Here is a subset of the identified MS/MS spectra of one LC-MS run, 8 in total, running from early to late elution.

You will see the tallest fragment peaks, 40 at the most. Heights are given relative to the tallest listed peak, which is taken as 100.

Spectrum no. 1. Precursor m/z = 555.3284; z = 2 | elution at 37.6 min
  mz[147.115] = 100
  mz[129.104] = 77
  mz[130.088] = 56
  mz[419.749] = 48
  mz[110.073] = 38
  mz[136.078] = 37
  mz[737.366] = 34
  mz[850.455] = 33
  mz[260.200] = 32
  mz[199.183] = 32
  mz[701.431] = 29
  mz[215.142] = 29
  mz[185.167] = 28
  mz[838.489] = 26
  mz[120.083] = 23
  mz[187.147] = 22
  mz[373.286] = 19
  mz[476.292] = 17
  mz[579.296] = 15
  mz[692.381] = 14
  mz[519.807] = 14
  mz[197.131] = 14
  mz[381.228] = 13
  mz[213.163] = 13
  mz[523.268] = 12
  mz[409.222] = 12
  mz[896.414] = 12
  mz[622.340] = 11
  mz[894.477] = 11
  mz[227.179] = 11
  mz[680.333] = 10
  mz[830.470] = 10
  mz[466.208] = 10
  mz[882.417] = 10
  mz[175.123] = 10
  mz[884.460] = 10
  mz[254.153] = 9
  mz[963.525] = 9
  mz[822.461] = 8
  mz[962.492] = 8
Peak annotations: 147.115 y1, 260.200 y2, 373.286 y3, 701.431 y6, 838.489 y7, 419.749 y7^2+, 476.292 y8^2+, 519.807 y9^2+, 409.222 b4, 523.268 b5, 622.340 b6, 737.366 b7, 850.455 b8, 129.104 y1-H2O, 130.088 y1-NH3, 254.153 b3-H2O, 381.228 a4, 822.461 a8, 199.183 LI-CO internal, 227.179 LI internal, 466.208 HNVD internal, 110.073 Imm-H
Sequence: ASLHNVDLIK
Confidence: almost certain, 99%
Modifications: none; Intensity explained: 69%; Observed mass: 1108.642 Da

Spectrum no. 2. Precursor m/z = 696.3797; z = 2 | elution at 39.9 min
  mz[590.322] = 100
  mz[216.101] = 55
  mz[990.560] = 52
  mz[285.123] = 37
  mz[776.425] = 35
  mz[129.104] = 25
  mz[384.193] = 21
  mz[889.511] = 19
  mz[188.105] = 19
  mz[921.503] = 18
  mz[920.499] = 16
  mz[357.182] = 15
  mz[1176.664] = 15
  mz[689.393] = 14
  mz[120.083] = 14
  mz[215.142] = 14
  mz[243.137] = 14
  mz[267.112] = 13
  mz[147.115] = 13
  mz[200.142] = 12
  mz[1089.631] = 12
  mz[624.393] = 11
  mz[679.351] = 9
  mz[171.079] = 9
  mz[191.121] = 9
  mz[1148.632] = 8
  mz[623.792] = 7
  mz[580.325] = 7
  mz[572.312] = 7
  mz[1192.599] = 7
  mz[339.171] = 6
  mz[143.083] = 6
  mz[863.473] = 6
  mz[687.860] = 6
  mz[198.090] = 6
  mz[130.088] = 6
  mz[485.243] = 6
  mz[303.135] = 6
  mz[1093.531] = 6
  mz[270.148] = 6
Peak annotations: 147.115 y1, 590.322 y6, 689.393 y7, 776.425 y8, 889.511 y9, 990.560 y10, 1089.631 y11, 1176.664 y12, 216.101 b2, 303.135 b3, 129.104 y1-H2O, 130.088 y1-NH3, 572.312 y6-H2O, 580.325 y12-NH3^2+, 198.090 b2-H2O, 285.123 b3-H2O, 384.193 b4-H2O, 485.243 b5-H2O, 188.105 a2, 215.142 TL internal
Sequence: NTSVTLSVPGSTTK
Confidence: almost certain, 99%
Modifications: none; Intensity explained: 70%; Source protein: WxL domain-containing protein (CKN69_07110, A0A7Z8CYN2); Observed mass: 1390.745 Da

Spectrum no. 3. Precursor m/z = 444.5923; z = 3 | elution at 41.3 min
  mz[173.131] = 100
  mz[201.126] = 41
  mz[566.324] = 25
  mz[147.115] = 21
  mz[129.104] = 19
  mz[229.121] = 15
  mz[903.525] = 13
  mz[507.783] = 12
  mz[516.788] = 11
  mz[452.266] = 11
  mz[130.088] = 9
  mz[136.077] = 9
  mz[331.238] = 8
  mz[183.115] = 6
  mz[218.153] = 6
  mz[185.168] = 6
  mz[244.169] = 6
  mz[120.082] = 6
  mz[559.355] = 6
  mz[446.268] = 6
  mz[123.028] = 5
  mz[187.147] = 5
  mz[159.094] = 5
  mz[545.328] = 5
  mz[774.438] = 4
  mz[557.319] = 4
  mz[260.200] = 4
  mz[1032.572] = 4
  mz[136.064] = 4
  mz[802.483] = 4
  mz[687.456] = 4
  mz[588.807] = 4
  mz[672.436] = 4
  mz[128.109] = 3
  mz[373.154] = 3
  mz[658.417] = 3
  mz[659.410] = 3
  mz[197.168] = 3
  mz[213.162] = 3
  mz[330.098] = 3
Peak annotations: 147.115 y1, 218.153 y2, 331.238 y3, 446.268 y4, 559.355 y5, 687.456 y6, 802.483 y7, 903.525 y8, 452.266 y8^2+, 1032.572 y9, 516.788 y9^2+, 566.324 y10^2+, 201.126 b2, 129.104 y1-H2O, 130.088 y1-NH3, 507.783 y9-H2O^2+, 557.319 y10-H2O^2+, 183.115 b2-H2O, 173.131 a2, 185.168 LV-CO internal, 213.162 LV internal, 229.121 VE internal
Sequence: SLVETDKIDLAK
Confidence: almost certain, 99%
Modifications: none; Intensity explained: 81%; Observed mass: 1330.755 Da

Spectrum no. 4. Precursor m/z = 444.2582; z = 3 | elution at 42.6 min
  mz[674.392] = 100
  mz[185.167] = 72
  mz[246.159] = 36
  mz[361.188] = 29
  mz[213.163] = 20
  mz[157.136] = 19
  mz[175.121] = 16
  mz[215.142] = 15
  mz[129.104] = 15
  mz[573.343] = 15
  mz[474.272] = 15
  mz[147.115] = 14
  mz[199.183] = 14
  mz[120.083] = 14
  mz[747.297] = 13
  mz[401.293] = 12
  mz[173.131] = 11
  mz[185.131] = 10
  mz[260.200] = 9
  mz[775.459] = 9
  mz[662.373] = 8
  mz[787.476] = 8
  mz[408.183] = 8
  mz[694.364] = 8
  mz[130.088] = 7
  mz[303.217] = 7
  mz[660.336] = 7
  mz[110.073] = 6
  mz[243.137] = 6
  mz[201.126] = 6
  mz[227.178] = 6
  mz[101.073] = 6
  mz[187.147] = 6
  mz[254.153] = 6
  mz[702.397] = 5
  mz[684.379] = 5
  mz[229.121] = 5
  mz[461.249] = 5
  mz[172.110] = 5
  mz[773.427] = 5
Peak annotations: 147.115 y1, 662.373 y5, 775.459 y6, 243.137 b2, 130.088 y1-NH3, 215.142 a2
Sequence: IEEALLNC[Carbamidomethyl]LKK
Confidence: highly likely, 90%
Modifications: carbamidomethylation on C8; Intensity explained: 10%; Source protein: Mga helix-turn-helix domain-containing protein (CKN69_06380, A0A2R8A2X8); Observed mass: 1329.753 Da

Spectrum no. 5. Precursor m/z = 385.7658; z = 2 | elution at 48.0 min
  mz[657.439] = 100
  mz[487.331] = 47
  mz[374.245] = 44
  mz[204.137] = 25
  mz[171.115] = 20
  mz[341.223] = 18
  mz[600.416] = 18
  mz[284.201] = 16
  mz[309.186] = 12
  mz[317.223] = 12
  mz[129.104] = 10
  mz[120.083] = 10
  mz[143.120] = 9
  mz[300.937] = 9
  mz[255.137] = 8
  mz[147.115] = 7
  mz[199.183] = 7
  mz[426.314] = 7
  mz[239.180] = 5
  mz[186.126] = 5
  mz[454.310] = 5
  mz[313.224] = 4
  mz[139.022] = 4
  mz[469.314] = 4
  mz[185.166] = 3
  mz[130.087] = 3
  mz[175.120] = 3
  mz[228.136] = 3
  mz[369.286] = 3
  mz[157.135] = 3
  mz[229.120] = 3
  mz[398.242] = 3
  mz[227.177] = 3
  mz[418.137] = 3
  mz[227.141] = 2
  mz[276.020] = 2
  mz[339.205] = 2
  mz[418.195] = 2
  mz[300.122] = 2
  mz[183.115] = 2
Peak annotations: 147.115 y1, 204.137 y2, 317.223 y3, 374.245 y4, 487.331 y5, 600.416 y6, 657.439 y7, 171.115 b2, 284.201 b3, 454.310 b5, 129.104 y1-H2O, 130.087 y1-NH3, 186.126 y2-H2O, 143.120 a2, 426.314 a5, 199.183 II-CO internal, 227.177 II internal, 228.136 GLG internal, 341.223 GIIG internal
Sequence: IGIIGLGK
Confidence: almost certain, 99%
Modifications: none; Intensity explained: 80%; Observed mass: 769.517 Da

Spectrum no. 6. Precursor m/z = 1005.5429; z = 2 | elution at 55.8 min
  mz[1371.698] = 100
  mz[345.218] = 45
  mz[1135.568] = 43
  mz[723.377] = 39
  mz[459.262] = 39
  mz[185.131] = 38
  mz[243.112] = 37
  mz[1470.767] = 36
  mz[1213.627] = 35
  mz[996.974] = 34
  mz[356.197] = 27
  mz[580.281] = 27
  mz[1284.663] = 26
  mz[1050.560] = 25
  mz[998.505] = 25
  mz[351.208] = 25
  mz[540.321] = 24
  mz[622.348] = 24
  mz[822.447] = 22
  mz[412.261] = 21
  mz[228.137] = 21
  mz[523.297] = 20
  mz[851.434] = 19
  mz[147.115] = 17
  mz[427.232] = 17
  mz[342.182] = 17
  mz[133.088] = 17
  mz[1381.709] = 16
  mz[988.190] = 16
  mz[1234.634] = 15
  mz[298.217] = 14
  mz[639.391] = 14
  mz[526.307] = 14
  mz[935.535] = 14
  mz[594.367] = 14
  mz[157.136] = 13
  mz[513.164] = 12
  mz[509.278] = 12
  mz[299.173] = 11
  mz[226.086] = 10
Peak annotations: 147.115 y1, 345.218 y3, 459.262 y4, 723.377 y6, 822.447 y7, 935.535 y8, 1050.560 y9, 1213.627 y10, 1284.663 y11, 1371.698 y12, 1470.767 y13, 185.131 b2, 298.217 b3, 412.261 b4, 540.321 b5, 639.391 b6, 523.297 b5-NH3, 157.136 a2, 228.137 LN internal, 243.112 NQ internal, 299.173 ALN internal, 342.182 NQV internal, 356.197 LNQ internal, 427.232 ALNQ internal
Sequence: LALNQVSAYDIVTYNPTK
Confidence: almost certain, 99%
Modifications: none; Intensity explained: 67%; Source protein: ABC transporter permease (CKN69_11395, A0A2R8A0Z6); Observed mass: 2009.071 Da
Apparently also in the isolation window: ENGDDVFVHFSAIGGDGFK/2 at m/z 1005.98, with 351.208 y3, 580.281 y6, 851.434 y9, 998.505 y10, 1135.568 y11, 1234.634 y12, 1381.709 y13

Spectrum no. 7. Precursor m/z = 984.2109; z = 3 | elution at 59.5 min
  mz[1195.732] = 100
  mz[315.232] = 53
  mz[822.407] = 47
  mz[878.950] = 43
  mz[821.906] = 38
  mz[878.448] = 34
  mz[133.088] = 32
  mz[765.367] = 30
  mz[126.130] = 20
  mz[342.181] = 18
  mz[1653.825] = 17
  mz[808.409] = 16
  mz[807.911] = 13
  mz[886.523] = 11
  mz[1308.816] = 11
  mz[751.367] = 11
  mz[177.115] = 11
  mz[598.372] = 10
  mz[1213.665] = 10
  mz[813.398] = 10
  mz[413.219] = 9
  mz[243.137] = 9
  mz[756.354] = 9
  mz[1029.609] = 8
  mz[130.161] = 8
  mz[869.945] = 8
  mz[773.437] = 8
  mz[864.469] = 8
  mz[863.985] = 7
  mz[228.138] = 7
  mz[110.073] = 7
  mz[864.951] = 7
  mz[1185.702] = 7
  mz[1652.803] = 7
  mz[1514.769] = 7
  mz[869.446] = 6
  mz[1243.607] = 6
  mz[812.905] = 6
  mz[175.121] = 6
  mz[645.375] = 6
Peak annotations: 175.121 y1, 645.375 y6, 773.437 y7, 886.523 y8, 1195.732 y11, 598.372 y11^2+, 1308.816 y12, 228.138 b2, 413.219 b4, 765.367 b14^2+, 821.906 b15^2+, 878.448 b16^2+, 756.354 b14-H2O^2+, 812.905 b15-H2O^2+, 813.398 b15-NH3^2+, 869.446 b16-H2O^2+, 110.073 Imm-H, 822.407 b15^2+ isotope, 869.945 b16-H2O^2+ isotope, 878.950 b16^2+ isotope
Sequence: INGQIGEDHTPETHLIPLVLQTALGQR
Confidence: highly likely, 90%
Modifications: none; Intensity explained: 60%; Source protein: UDP-glucose 4-epimerase (galE, A0AAW8RCQ2); Observed mass: 2949.611 Da

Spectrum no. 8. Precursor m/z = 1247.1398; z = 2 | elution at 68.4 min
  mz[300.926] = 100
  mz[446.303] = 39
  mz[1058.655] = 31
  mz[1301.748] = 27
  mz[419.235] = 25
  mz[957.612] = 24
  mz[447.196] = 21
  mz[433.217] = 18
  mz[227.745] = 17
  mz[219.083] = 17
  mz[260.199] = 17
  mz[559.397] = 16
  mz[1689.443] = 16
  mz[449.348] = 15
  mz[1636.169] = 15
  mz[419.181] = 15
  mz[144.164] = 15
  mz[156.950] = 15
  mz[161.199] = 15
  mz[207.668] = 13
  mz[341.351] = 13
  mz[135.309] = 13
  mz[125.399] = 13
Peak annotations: 260.199 y2, 446.303 y4, 957.612 y9, 1058.655 y10, 1301.748 y12, 433.217 b4, 447.196 AM[Oxidation]LD internal
Sequence: TIAM[Oxidation]LDGSEEEGWTGEVLLSVLK
Confidence: highly likely, 90%
Modifications: oxidation on M4; Intensity explained: 34%; Source protein: Uncharacterized protein (CKN69_13170, A0A2R8A294); Observed mass: 2492.265 Da

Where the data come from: Conditions of this sample: material: bacterial cells; medium: meat simulation medium; time: exponential growth phase. Digest: trypsin. Note that the data were acquired on Q Exactive HF-X with HCD fragmentation.